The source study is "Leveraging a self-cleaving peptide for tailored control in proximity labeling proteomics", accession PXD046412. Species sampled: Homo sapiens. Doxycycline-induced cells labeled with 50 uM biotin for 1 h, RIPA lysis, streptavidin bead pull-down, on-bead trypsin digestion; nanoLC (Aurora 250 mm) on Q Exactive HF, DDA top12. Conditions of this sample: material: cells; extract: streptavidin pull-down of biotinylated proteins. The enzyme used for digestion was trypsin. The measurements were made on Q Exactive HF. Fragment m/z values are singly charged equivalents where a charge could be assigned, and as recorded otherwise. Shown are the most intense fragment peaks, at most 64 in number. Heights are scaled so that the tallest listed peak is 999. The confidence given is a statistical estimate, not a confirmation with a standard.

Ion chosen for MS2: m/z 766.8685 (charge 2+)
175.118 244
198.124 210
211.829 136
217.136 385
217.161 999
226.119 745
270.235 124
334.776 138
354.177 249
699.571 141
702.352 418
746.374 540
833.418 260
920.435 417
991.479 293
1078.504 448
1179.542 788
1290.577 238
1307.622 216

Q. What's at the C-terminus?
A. R (arginine).

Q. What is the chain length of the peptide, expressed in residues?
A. Residues: 15.

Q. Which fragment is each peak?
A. 175.118 = y1, 746.374 = y7, 833.418 = y8, 920.435 = y9, 991.479 = y10, 1078.504 = y11, 1179.542 = y12, 1307.622 = y13, 226.119 = b2, 354.177 = b3, 1290.577 = y13-NH3, 198.124 = a2

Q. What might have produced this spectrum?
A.
1. PQQTSASSPSSVNSR, 99%

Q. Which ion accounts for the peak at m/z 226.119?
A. The peak at m/z 226.119 is b2: the first 2 residues (PQ), charge 1+.

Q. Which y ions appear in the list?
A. y1, y7, y8, y9, y10, y11, y12 and y13.

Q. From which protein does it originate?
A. Microtubule-associated tumor suppressor 1 (MTUS1, Q9ULD2), residues 534 to 548.

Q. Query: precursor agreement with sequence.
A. We calculate m/z 766.8686, so the error is -0.1 ppm.